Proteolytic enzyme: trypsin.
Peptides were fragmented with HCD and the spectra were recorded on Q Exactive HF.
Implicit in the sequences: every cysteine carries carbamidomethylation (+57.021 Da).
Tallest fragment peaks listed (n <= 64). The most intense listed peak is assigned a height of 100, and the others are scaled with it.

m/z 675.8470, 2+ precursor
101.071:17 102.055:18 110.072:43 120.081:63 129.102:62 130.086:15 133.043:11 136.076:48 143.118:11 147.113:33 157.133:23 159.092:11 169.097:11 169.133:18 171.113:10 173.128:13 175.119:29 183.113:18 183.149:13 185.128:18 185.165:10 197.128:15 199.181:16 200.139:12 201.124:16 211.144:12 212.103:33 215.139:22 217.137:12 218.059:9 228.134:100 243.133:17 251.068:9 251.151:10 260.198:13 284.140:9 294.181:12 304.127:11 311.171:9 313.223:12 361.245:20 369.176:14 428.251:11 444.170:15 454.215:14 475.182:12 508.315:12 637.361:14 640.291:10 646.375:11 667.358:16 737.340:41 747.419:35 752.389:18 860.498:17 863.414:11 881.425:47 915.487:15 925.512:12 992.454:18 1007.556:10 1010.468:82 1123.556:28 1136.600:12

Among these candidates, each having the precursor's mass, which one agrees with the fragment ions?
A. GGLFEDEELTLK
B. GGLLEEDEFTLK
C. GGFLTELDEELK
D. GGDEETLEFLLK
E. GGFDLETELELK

Choose B, GGLLEEDEFTLK. b and y ion matches: 5 for A, 10 for B, 2 for C, 2 for D and 2 for E.

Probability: 90%
Fragment annotation: 102.06 is E immonium; 120.08 is F immonium; 129.10 is y_1-H2O; 130.09 is y_1-NH3; 147.11 is y_1; 200.14 is a_3; 228.13 is b_3; 260.20 is y_2; 361.25 is y_3; 508.32 is y_4; 637.36 is y_5; 752.39 is y_6; 863.41 is y_7-H2O; 881.43 is y_7; 992.45 is y_8-H2O; 1010.47 is y_8; 1123.56 is y_9